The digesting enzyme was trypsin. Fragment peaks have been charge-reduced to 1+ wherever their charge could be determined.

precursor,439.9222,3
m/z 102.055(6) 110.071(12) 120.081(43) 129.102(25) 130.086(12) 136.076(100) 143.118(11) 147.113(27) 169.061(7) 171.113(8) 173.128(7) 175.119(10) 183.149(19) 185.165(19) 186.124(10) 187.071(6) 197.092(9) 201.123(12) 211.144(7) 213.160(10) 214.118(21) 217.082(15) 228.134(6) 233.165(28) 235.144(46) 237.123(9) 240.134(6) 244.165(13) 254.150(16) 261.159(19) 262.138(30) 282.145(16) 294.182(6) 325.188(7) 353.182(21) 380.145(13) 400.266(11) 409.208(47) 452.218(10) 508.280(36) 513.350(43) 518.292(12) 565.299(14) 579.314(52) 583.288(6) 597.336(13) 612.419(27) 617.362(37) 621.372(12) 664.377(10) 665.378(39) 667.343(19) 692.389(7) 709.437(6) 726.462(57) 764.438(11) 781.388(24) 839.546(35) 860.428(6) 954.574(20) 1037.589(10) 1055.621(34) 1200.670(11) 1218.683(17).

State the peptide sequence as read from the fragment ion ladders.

The uncharged mass of the precursor at m/z 439.9222 (3+) is 1316.745 Da.

We read the y series from the C-terminus, starting from water plus a proton (19.018):
y1 147.113: +128.095 = K
y2 244.165: +97.052 = P
y3 400.266: +156.101 = R
y4 513.350: +113.084 = L/I
y5 612.419: +99.069 = V
y6 726.462: +114.043 = N
y7 839.546: +113.084 = L/I
y8 954.574: +115.028 = D
y9 1055.621: +101.047 = T
y10 1218.683: +163.062 = Y
Last y -> MH+ (whole peptide): 99.07 = V

Peptide matched to the spectrum: VYTDINVIRPK, computed mass 1316.745 Da. The ladders do not distinguish L from I.

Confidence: confident
Labelled peaks:
129.10 y1-H2O
130.09 y1-NH3
136.08 Y immonium
147.11 y1
235.14 a2
244.17 y2
380.15 int. YTD
400.27 y3
513.35 y4
612.42 y5
709.44 y6-NH3
726.46 y6
839.55 y7
954.57 y8
1055.62 y9
1200.67 y10-H2O
1218.68 y10